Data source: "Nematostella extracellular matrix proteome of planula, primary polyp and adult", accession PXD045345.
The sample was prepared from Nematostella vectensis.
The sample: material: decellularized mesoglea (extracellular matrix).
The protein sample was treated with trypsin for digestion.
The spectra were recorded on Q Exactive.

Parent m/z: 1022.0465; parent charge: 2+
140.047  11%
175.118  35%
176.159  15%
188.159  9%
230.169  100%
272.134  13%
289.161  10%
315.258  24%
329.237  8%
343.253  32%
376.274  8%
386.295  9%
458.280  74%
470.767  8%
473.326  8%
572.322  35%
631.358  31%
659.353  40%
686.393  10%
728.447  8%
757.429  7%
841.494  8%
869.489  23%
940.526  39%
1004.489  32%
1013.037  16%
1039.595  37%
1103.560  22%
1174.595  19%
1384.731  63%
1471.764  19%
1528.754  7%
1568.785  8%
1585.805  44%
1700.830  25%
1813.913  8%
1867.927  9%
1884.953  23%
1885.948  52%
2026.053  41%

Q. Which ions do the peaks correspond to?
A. y1+ = 175.118, tag ion = 230.169, y2-NH3+ = 272.134, y2+ = 289.161, a1+ = 315.258, b1+ = 343.253, b2+ = 458.280, b3+ = 572.322, a4+ = 631.358, b4+ = 659.353, y6+ = 686.393, y7+ = 757.429, a6+ = 841.494, b6+ = 869.489, b7+ = 940.526, y9+ = 1004.489, prec-H2O++ = 1013.037, b8+ = 1039.595, y10+ = 1103.560, y11+ = 1174.595, y13+ = 1384.731, y14+ = 1471.764, b13+ = 1528.754, y15-NH3+ = 1568.785, y15+ = 1585.805, y16+ = 1700.830

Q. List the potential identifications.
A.
#1 (tmt)-LDNSPLAVSC(cam)AGNLINR (confidence 99%)

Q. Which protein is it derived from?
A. Uncharacterized protein (NEMVEDRAFT_v1g209135, A7SA68), residues 315 to 331.

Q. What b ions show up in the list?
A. b1, b2, b3, b4, b6, b7, b8 and b13.

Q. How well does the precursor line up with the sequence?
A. Against the calculated m/z of 1022.0464, the error is +0.1 ppm.